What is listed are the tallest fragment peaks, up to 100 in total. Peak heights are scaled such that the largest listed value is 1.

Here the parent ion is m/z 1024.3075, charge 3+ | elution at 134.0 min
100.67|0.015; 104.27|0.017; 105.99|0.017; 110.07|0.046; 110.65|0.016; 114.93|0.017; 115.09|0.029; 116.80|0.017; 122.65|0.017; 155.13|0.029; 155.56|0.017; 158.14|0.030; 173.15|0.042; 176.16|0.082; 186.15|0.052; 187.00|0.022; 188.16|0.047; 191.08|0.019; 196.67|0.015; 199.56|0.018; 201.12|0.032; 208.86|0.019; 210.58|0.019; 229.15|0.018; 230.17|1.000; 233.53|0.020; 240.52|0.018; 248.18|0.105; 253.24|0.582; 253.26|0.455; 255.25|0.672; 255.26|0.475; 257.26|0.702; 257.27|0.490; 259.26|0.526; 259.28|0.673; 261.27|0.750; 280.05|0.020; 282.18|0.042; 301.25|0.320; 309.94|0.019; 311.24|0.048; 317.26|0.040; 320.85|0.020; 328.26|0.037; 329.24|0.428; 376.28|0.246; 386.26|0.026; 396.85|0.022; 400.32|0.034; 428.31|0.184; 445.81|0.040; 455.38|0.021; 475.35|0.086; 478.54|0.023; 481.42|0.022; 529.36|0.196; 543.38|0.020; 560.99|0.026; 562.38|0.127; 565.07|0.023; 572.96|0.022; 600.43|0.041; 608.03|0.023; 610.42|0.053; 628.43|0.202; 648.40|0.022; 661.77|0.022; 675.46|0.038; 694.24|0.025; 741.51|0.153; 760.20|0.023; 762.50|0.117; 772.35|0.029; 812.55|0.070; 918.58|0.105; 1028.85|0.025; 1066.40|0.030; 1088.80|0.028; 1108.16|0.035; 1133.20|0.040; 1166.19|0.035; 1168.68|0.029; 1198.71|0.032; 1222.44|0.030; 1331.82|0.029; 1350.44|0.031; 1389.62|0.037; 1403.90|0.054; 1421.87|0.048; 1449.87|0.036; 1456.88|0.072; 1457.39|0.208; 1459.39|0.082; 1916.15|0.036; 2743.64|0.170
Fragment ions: whole tag at 230.17, b(1) at 329.24, a(1) at 301.25, y(1) at 376.28, b(4) at 628.43, b(3) at 529.36, b(2) at 428.31, b(5) at 741.51, y(3) at 562.38, y(5) at 762.50, y(7) at 918.58, y(2) at 475.35, b(6) at 812.55, y(9) at 1403.90, b(4)-H2O at 610.42, a(4) at 600.43, y(4) at 675.46, a(2) at 400.32, b(19)++ at 1198.71
Candidate peptides:
1) [+229.1629]-VVTVIAGESRVEVVK[+229.1629]QGVSISVK[+229.1629]: 0.99
Molecular formula: C129[13C]12H247N32[15N]3O39
Monoisotopic mass: 3069.8734 Da
Share of listed intensity explained: 31%
Bonds covered: 13 of 22
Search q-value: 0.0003
Taxon: Mytilus galloprovincialis
Measured neutral mass: 3069.901 Da
Order taken from the database: G7-V14, K15-Q16, G17-V18

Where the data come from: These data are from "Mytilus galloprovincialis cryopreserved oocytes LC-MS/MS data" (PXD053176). The sample derives from Mytilus galloprovincialis. The sample: material: oocytes; multiplexed conditions: seawater control, DMSO 1.5 M, ethylene glycol 1.5 M, each cryoprotectant with flash freezing or monitored slow freezing; fraction: 8. Protease for the digest: trypsin. Which instrument? LTQ Orbitrap Elite.